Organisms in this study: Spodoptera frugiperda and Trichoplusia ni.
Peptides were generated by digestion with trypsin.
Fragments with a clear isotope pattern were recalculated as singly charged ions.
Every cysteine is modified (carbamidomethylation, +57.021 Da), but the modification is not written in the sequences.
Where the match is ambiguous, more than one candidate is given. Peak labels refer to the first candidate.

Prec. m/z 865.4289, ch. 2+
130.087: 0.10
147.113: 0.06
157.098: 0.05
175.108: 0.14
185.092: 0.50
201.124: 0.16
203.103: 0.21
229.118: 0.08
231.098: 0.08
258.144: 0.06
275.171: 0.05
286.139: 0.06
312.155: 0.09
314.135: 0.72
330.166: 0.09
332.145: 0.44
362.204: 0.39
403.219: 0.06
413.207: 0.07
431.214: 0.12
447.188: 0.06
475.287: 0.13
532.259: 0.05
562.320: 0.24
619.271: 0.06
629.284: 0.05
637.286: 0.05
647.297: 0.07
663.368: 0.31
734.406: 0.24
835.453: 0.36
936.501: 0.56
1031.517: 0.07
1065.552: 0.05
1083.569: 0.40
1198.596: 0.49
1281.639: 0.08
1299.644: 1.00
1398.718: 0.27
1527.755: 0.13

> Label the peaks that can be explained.
147.113 = y1 +K, 275.171 = y2 +Q, 362.204 = y3 +S, 475.287 = y4 +I, 562.320 = y5 +S, 663.368 = y6 +T, 734.406 = y7 +A, 835.453 = y8 +T, 936.501 = y9 +T, 1083.569 = y10 +F, 1198.596 = y11 +D, 1299.644 = y12 +T, 1398.718 = y13 +V, 1527.755 = y14 +E, 203.103 = b2 +TT, 332.145 = b3 +E, 431.214 = b4 +V, 532.259 = b5 +T, 130.087 = y1-17, 258.144 = y2-17, 1065.552 = y10-18, 1281.639 = y12-18, 185.092 = b2-18, 314.135 = b3-18, 413.207 = b4-18, 629.284 = b6-18, 175.108 = a2, 403.219 = a4, 201.124 = internal-VT, 229.118 = internal-EV, 231.098 = internal-TE, 312.155 = internal-TEV-18, 330.166 = internal-TEV

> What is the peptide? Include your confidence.
TTEVTDFTTATSISQK
Confidence: 99%

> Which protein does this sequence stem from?
Nesprin-1-like isoform X1 (LOC113497210, A0A7E5VVT2, Trichoplusia ni), residues 12450 to 12465.

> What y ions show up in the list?
y1, y2, y3, y4, y5, y6, y7, y8, y9, y10, y11, y12, y13 and y14.

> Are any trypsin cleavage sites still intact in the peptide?
Missed cleavages: none.